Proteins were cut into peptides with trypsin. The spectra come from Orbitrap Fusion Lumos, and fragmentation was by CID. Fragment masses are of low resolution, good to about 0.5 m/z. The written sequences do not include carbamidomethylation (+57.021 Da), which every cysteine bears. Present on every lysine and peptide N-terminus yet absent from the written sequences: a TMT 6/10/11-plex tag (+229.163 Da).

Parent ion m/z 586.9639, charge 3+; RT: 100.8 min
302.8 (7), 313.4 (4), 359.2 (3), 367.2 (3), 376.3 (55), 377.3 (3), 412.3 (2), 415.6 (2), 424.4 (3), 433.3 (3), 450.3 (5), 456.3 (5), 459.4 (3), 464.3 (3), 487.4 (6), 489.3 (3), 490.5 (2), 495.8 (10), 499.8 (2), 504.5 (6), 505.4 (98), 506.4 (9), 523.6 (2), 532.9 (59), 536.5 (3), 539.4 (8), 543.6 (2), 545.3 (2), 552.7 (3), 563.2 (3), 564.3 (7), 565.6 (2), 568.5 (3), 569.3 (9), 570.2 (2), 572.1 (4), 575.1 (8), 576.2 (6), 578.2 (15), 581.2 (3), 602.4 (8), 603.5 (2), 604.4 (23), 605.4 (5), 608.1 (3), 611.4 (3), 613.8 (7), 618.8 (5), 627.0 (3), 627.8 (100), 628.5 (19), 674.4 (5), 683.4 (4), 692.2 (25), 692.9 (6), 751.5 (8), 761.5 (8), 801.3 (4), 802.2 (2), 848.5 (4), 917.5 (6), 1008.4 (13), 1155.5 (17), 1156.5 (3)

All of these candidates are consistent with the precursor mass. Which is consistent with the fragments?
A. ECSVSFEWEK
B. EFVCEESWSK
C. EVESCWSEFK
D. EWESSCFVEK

D
Totals of matched b and y ions: 3 for A, 7 for B, 5 for C and 16 for D.

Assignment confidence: 0.99
Assigned peaks: 302.8: y3++ | 359.2: b1+ | 376.3: y1+ | 377.3: y1+ isotope | 456.3: y5++ | 487.4: y2-H2O+ | 495.8: b6-H2O++ | 499.8: y6++ | 505.4: y2+ | 506.4: y2+ isotope | 545.3: b2+ | 569.3: b7-H2O++ | 578.2: b7++ | 604.4: y3+ | 605.4: y3+ isotope | 627.8: b8++ | 674.4: b3+ | 751.5: y4+ | 761.5: b4+ | 848.5: b5+ | 1008.4: b6+ | 1155.5: b7+ | 1156.5: b7+ isotope